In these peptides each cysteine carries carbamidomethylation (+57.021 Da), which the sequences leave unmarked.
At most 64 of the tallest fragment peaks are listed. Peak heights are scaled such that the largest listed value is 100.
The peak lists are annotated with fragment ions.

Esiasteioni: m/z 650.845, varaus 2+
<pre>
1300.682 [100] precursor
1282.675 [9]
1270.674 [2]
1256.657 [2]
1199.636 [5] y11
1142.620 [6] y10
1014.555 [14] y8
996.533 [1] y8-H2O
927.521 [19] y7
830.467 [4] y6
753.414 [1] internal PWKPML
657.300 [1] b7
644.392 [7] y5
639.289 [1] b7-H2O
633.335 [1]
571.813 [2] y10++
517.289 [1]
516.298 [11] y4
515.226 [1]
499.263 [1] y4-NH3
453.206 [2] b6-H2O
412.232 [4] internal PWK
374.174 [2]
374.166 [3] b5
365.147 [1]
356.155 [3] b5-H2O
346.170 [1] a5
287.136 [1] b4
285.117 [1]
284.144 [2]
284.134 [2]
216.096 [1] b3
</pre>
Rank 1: TGGASPWKPMLR
P(correct): 99%
Modified residues: none
Chemical formula: C58H93N17O15S
Theoretical neutral mass: 1299.6758 Da
Share of listed intensity explained: 89%
From protein: Nodulin-21 / CCC1-related protein (CCNA_00754, A0A0H3C5H0)
Location: 199-210
Organism: Caulobacter vibrioides
Order not shown by the fragments: P9-R12

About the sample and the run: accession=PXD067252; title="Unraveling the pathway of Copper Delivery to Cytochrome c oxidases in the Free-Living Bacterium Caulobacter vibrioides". Species: Caulobacter vibrioides NA1000. The sample: strain: NA1000; material: whole cells. The sample was digested using trypsin. Instrument = timsTOF Pro.